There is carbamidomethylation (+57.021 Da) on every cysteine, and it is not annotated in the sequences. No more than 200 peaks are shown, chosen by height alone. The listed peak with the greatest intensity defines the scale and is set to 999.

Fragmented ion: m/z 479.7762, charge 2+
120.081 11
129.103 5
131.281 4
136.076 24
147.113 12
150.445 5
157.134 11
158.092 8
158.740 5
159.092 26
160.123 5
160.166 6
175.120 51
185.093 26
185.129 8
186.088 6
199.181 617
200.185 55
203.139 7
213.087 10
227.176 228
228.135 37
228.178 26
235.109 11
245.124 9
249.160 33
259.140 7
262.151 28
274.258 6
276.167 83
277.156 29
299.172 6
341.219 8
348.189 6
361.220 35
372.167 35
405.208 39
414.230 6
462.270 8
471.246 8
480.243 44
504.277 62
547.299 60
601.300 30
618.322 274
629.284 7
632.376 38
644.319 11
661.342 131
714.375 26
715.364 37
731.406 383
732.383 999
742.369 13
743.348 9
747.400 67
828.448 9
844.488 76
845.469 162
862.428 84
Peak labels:
y1: 175.120
y2: 262.151
y3: 361.220
y4: 547.299
y5: 661.342
y6: 732.383
y7: 845.469
b2: 227.176
y1-NH3: 158.092
y2-NH3: 245.124
y5-NH3: 644.319
y6-H2O: 714.375
y7-H2O²⁺: 414.230
a2: 199.181
internal IA-CO: 157.134
internal IA: 185.129
internal AN: 186.088
internal IAN: 299.172
internal ANW: 372.167
imm. W: 159.092
a2 13C: 200.185
b2 13C: 228.178
Peptide candidates:
- LIANWVSR	99%
Formula: C44H71N13O11; Calculated monoisotopic mass: 957.5396 Da; Explained intensity: 63%; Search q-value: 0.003; From protein: Exportin-1 (LOC113497767, A0A7E5VYT2); Residues the ladder does not order: none

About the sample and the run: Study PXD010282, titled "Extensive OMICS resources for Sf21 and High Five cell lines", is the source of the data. The study covers Spodoptera frugiperda and Trichoplusia ni. Sample conditions: strain: High Five; material: cells; extract: tryptic peptides, high pH reversed-phase prefractionated; method: MaxQuant Andromeda peak list, HCD FTMS. The digestion used trypsin. Fragment peaks have been charge-reduced to 1+ wherever their charge could be determined.